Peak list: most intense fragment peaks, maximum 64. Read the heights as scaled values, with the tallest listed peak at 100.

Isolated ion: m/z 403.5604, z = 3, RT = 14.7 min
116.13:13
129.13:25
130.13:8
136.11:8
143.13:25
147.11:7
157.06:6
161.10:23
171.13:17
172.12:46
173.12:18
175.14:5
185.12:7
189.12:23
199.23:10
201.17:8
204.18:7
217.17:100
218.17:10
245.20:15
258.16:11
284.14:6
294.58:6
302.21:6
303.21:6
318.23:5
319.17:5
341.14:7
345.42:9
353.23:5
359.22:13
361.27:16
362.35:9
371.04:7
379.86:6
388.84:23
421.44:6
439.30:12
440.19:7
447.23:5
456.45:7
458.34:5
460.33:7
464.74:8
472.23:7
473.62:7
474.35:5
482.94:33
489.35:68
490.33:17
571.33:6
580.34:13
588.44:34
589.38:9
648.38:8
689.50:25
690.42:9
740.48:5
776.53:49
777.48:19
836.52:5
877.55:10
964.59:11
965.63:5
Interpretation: MISTSTVSVRK
Estimated confidence: very high
Modifications: none | Calculated mass: 1207.6595 Da | Precursor error: -0.1 ppm | Intensity explained: 53% | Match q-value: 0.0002 | Protein match: 2-isopropylmalate synthase (leuA, B8I1T7) | Position in protein: 402-412 | Organism: Ruminiclostridium cellulolyticum
Labelled peaks:
116.13:13 [none]
129.13:25 [y(1)-18]
130.13:8 [none]
136.11:8 [none]
143.13:25 [none]
147.11:7 [y(1)]
157.06:6 [none]
161.10:23 [none]
171.13:17 [none]
172.12:46 [none]
173.12:18 [none]
175.14:5 [none]
185.12:7 [none]
189.12:23 [none]
199.23:10 [none]
201.17:8 [none]
204.18:7 [none]
217.17:100 [a(2)]
218.17:10 [none]
245.20:15 [b(2)]
258.16:11 [none]
284.14:6 [none]
294.58:6 [none]
302.21:6 [b(6)-18^2]
303.21:6 [none]
318.23:5 [none]
319.17:5 [none]
341.14:7 [none]
345.42:9 [y(6)^2]
353.23:5 [none]
359.22:13 [none]
361.27:16 [none]
362.35:9 [none]
371.04:7 [none]
379.86:6 [y(7)-18^2]
388.84:23 [y(7)^2]
421.44:6 [none]
439.30:12 [y(8)^2]
440.19:7 [none]
447.23:5 [none]
456.45:7 [none]
458.34:5 [none]
460.33:7 [none]
464.74:8 [none]
472.23:7 [none]
473.62:7 [none]
474.35:5 [none]
482.94:33 [y(9)^2]
489.35:68 [y(4)]
490.33:17 [y(4) 13C]
571.33:6 [none]
580.34:13 [none]
588.44:34 [y(5)]
589.38:9 [y(5) 13C]
648.38:8 [none]
689.50:25 [y(6)]
690.42:9 [y(6) 13C]
740.48:5 [none]
776.53:49 [y(7)]
777.48:19 [y(7) 13C]
836.52:5 [none]
877.55:10 [y(8)]
964.59:11 [y(9)]
965.63:5 [y(9) 13C]

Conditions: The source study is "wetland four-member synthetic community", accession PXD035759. The sample: organism: Ruminiclostridium cellulolyticum + Desulfovibrio vulgaris + Methanospirillum hungatei + Methanosaeta concilii; strain: H10 + Hildenborough + JF-1 + GP6; material: cells (quad-culture cell pellet); medium: modified VM medium with 10 g/L cellulose. Protein cleavage by trypsin. Fragmentation was carried out by HCD, with LTQ Orbitrap Elite as the instrument. The fragment scans are low resolution (about ±0.5 m/z).